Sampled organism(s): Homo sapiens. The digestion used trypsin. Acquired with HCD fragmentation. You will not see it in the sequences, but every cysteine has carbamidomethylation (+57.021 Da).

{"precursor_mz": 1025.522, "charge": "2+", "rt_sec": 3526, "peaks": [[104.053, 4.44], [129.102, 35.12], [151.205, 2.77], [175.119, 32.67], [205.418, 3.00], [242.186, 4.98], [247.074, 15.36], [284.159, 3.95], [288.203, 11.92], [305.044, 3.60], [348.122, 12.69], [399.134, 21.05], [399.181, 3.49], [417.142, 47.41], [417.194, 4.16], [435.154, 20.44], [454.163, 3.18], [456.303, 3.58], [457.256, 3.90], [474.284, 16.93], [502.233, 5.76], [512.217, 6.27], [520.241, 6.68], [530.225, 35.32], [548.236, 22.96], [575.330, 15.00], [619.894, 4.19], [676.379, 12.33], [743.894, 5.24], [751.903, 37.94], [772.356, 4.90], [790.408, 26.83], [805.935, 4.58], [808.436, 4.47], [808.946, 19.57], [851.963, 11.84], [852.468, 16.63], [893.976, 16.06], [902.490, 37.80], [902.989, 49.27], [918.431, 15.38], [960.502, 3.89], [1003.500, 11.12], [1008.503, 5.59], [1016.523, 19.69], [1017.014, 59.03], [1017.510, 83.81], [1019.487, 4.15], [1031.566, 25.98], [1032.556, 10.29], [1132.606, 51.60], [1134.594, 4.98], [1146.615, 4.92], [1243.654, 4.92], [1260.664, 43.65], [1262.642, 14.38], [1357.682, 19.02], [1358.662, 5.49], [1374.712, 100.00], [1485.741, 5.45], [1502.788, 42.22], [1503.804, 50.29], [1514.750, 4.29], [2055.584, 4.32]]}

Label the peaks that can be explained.
* 175.119 = y1 +R
* 288.203 = y2 +L
* 474.284 = y3 +W
* 575.330 = y4 +T
* 676.379 = y5 +T
* 790.408 = y6 +N
* 1031.566 = y8 +QL
* 1132.606 = y9 +T
* 1260.664 = y10 +Q
* 1374.712 = y11 +N
* 1502.788 = y12 +K
* 751.903 = y12^2
* 808.436 = y13^2 +I
* 851.963 = y14^2 +S
* 902.490 = y15^2 +T
* 247.074 = b2 +MD
* 348.122 = b3 +T
* 435.154 = b4 +S
* 548.236 = b5 +I
* 918.431 = b8 +KNQ
* 1019.487 = b9 +T
* 457.256 = y3-17
* 1243.654 = y10-17
* 1357.682 = y11-17
* 893.976 = y15-17^2
* 417.142 = b4-18
* 530.225 = b5-18
* 772.356 = b7-18
* 520.241 = a5
* 1016.523 = parent-18^2
* 1017.014 = parent-17^2
* 242.186 = IK internal
* 417.194 = DTSI internal
* 104.053 = imm(M)
* 852.468 = y14^2 M+1
* 902.989 = y15^2 M+1
* 1017.510 = parent-17^2 M+1
* 1503.804 = y12 M+1

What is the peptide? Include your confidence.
{"MDTSIKNQTQLNTTWLR": "high"}

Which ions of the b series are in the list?
b2, b3, b4, b5, b8 and b9.

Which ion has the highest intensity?
The annotation at m/z 1374.712 is y11, which stands for the last 11 residues (NQTQLNTTWLR), charge 1+.